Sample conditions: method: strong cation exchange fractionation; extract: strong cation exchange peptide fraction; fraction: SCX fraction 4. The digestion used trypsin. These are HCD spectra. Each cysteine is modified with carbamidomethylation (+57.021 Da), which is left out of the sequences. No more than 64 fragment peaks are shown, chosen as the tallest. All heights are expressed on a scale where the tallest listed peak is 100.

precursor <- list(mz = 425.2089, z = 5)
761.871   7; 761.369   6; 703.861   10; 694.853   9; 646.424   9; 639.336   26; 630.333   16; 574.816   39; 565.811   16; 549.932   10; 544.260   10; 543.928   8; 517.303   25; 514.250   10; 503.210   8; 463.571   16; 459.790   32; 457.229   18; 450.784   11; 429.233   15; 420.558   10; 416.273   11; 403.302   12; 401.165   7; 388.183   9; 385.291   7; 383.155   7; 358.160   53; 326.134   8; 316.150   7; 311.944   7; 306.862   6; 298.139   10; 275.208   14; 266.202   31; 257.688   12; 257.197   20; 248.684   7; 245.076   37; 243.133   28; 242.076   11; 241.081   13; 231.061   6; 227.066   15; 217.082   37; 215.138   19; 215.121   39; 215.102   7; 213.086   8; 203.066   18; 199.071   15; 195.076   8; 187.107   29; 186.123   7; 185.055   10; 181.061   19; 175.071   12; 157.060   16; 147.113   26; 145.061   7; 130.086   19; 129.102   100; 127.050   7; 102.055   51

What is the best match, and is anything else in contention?
IEDVGSDEEDDSGKDKKKK
Assignment confidence: 0.99
Competing matches: none found

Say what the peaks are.
- y1-H2O, 129.102
- b3, 358.160
- E immonium, 102.055
- y10 2+, 574.816
- int ED, 245.076
- int ED-CO, 217.082
- y8 2+, 459.790
- y4 2+, 266.202
- int DV-CO, 187.107
- b2, 243.133
- y1, 147.113
- y11 2+, 639.336
- y9 2+, 517.303
- y2-H2O, 257.197
- y1-NH3, 130.086
- a2, 215.138
- int SD, 203.066
- b4, 457.229
- y10-H2O 2+, 565.811
- y11-H2O 2+, 630.333
- a4, 429.233
- int ED-H2O, 227.066
- y2, 275.208
- y3, 403.302
- int SD-CO, 175.071
- y4-NH3 2+, 257.688
- y7 2+, 416.273
- y8-H2O 2+, 450.784
- y12 2+, 703.861
- int SD-H2O, 185.055
- b5, 514.250
- int DSGK, 388.183
- y12-H2O 2+, 694.853
- y5, 646.424
- int DV, 215.102
- y13 2+ isotope, 761.871
- y3-H2O, 385.291
- int GK, 186.123
- int GS-H2O, 127.050
- int GS, 145.061
- int EDVG, 401.165
- int DD, 231.061
- y8 3+, 306.862
- y13 2+, 761.369

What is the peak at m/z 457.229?
m/z 457.229 is identified as b4, representing the first 4 residues (IEDV), charge 1+.